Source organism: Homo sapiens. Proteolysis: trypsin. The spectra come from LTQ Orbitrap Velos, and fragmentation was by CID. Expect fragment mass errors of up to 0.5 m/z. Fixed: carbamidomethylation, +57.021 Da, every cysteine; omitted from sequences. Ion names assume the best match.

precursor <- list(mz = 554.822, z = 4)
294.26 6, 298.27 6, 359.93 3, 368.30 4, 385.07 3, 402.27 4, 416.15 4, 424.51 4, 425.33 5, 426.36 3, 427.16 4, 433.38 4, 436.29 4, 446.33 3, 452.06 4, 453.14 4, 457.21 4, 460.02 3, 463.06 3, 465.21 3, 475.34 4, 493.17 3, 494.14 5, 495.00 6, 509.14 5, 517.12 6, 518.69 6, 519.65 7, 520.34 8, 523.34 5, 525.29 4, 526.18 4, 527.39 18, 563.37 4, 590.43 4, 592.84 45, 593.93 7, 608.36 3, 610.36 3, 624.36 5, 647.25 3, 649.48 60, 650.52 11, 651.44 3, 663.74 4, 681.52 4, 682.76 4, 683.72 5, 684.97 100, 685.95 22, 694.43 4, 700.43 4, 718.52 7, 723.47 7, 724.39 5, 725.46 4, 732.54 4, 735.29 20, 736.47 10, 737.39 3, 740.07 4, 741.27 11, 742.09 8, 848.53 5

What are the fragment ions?
y11^2 684.97, y10^2 649.48, y9^2 592.84, b7 735.29, y12^2 741.27, b7+i 736.47, y2 298.27, b8 848.53, y3 427.16, y5 700.43, y4 563.37, b4 436.29

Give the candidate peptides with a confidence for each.
K[Label:13C(6)15N(2)]LDAGNQLALIEELHK[Label:13C(6)15N(2)]EIR[Label:13C(6)15N(4)] 0.99

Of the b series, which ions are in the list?
b4, b7 and b8.